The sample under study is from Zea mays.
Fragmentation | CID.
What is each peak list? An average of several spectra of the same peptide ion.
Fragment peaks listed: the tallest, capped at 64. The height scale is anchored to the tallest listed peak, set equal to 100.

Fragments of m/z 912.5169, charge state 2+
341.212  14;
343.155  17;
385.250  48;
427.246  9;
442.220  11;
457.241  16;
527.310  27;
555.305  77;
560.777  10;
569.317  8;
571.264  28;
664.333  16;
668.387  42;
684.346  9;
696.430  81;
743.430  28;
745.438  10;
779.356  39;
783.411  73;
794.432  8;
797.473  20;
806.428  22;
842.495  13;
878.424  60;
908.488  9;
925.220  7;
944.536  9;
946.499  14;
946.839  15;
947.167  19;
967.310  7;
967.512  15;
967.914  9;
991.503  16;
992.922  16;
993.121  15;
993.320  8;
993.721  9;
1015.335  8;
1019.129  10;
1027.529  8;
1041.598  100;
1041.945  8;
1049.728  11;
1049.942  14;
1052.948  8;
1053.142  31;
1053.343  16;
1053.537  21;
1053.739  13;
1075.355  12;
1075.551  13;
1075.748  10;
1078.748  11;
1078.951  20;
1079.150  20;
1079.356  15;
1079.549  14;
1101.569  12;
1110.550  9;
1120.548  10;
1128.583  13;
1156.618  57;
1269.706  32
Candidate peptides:
* VIQDVLDPFTPTIPLR: secure
Modifications: none
Elemental formula: C85H138N20O24
Intensity explained: 47%
Bond coverage: 9 of 15
Peak identities: b3 341.212 | int(QDV) 343.155 | y3 385.250 | a5 527.310 | b5 555.305 | b6 668.387 | y6 696.430 | b7 783.411 | y7 797.473 | y14²⁺ 806.428 | y8 944.536 | b9 1027.529 | y9 1041.598 | b10 1128.583 | y10 1156.618 | y11 1269.706